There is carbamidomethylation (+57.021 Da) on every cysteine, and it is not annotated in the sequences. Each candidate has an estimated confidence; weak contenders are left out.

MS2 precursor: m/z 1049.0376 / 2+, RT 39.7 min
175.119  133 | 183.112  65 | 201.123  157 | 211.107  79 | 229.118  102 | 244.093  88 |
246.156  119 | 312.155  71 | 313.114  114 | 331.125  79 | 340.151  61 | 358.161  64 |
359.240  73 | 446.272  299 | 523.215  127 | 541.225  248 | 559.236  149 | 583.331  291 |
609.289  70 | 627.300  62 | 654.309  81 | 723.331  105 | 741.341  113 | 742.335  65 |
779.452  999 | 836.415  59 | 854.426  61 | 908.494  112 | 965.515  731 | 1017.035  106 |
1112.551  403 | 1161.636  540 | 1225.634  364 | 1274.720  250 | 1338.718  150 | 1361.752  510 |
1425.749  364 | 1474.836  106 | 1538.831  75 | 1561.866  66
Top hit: EVENSLSLLM(+15.99)GEPVHSIAR (confidence 0.99)
PTMs: oxidation on M10; Theoretical neutral mass: 2096.0572 Da; Share of listed intensity explained: 92%; Bonds covered: 15 of 18; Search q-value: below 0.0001
Peak assignments:
175.119	y1
201.123	a2
211.107	b2-H2O
229.118	b2
244.093	EN internal
246.156	y2
313.114	ENS-H2O internal
331.125	ENS internal
340.151	b3-H2O
358.161	b3
359.240	y3
446.272	y4
541.225	b5-H2O
559.236	b5
583.331	y5
654.309	b6-H2O
741.341	b7-H2O
779.452	y7
854.426	b8-H2O
908.494	y8
965.515	y9
1017.035	p-CH4SO++
1112.551	y10
1161.636	y11-CH4SO
1225.634	y11
1274.720	y12-CH4SO
1338.718	y12
1361.752	y13-CH4SO
1425.749	y13
1474.836	y14-CH4SO
1538.831	y14
1561.866	y15-CH4SO

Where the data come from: Taxonomy: Prevotella intermedia ATCC 25611 = DSM 20706. Sample details: strain: ATCC 25611. The digest was prepared with trypsin. Acquisition instrument: Orbitrap Fusion Lumos.